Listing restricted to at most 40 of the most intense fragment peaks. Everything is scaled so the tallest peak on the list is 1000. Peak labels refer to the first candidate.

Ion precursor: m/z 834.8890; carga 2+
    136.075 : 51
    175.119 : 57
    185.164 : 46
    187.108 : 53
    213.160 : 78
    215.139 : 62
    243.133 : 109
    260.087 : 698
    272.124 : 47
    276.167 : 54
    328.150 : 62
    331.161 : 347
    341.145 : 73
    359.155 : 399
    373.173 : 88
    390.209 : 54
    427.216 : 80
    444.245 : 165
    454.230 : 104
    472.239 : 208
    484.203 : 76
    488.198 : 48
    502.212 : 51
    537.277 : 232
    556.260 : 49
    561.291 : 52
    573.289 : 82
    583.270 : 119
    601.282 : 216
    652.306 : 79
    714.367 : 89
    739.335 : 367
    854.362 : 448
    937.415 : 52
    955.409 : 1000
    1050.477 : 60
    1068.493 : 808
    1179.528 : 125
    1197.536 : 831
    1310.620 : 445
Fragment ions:
- 175.119: y(1) +R
- 276.167: y(2) +T
- 390.209: y(3) +N
- 537.277: y(4) +F
- 652.306: y(5) +D
- 739.335: y(6) +S
- 854.362: y(7) +D
- 955.409: y(8) +T
- 1068.493: y(9) +L
- 1197.536: y(10) +E
- 1310.620: y(11) +L
- 260.087: b(3) +SGD
- 359.155: b(4) +V
- 472.239: b(5) +L
- 601.282: b(6) +E
- 714.367: b(7) +L
- 1050.477: y(9)-H2O
- 1179.528: y(10)-H2O
- 341.145: b(4)-H2O
- 454.230: b(5)-H2O
- 583.270: b(6)-H2O
- 331.161: a(4)
- 444.245: a(5)
- 573.289: a(6)
- 185.164: internal-VL-CO
- 213.160: internal-VL
- 215.139: internal-LT
- 243.133: internal-LE
- 272.124: internal-GDV
Putative IDs:
- SGDVLELTDSDFNTR - very high, 99%
Mods: none | Chemical formula: C69H109N19O29 | Theoretical neutral mass: 1667.7639 Da | Bond coverage: 12 of 14 | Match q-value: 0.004 | Observed mass: 1667.763 Da | Peptide ends: one end was not made by the enzyme | Order taken from the database: S1-D3

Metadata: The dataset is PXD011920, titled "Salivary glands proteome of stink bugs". Comparative proteomics of salivary glands from two phytophagous stink bugs, the invasive brown marmorated stink bug and the native southern green stink bug, to characterise salivary proteins potentially involved in plant-insect interactions. Salivary glands were dissected from mature females of each species and analysed by LC-MS/MS. Recorded for this sample: material: salivary glands (mature females); extract: soluble protein, trypsin digest. Digestion enzyme: trypsin. The instrument in this experiment was Q Exactive Plus.